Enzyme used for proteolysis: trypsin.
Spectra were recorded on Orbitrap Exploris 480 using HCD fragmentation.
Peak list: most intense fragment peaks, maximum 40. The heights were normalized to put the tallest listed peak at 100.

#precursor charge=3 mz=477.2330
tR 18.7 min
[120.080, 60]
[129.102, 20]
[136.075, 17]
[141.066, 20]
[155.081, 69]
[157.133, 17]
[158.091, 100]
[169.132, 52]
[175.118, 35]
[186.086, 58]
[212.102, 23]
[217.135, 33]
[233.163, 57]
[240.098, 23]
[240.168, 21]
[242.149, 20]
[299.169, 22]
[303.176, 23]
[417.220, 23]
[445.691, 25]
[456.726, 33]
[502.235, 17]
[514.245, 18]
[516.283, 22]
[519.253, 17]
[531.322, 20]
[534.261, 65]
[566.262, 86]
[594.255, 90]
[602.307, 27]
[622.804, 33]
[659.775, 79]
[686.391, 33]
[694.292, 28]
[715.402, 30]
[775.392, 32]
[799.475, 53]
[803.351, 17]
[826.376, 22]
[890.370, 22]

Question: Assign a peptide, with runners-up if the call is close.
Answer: NAIGALSHM[Oxidation]SEQR
Est. probability: 99%

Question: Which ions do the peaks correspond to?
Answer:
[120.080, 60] n/a
[129.102, 20] n/a
[136.075, 17] n/a
[141.066, 20] n/a
[155.081, 69] n/a
[157.133, 17] n/a
[158.091, 100] a2
[169.132, 52] n/a
[175.118, 35] y1
[186.086, 58] b2
[212.102, 23] n/a
[217.135, 33] n/a
[233.163, 57] n/a
[240.098, 23] n/a
[240.168, 21] n/a
[242.149, 20] internal-AIG
[299.169, 22] b3
[303.176, 23] y2
[417.220, 23] n/a
[445.691, 25] y7²⁺
[456.726, 33] n/a
[502.235, 17] y8²⁺
[514.245, 18] n/a
[516.283, 22] n/a
[519.253, 17] y4
[531.322, 20] n/a
[534.261, 65] y10-CH4SO²⁺
[566.262, 86] y10²⁺
[594.255, 90] n/a
[602.307, 27] n/a
[622.804, 33] y11²⁺
[659.775, 79] n/a
[686.391, 33] n/a
[694.292, 28] n/a
[715.402, 30] n/a
[775.392, 32] n/a
[799.475, 53] n/a
[803.351, 17] y6
[826.376, 22] y7-CH4SO
[890.370, 22] y7

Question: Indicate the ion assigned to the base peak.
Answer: m/z 158.091 is assigned as a2, that is, the first 2 residues (NA), charge 1+, minus CO.

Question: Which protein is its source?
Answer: Beta-catenin-like protein hmp-2 (hmp-2, O44326), residues 141 to 153.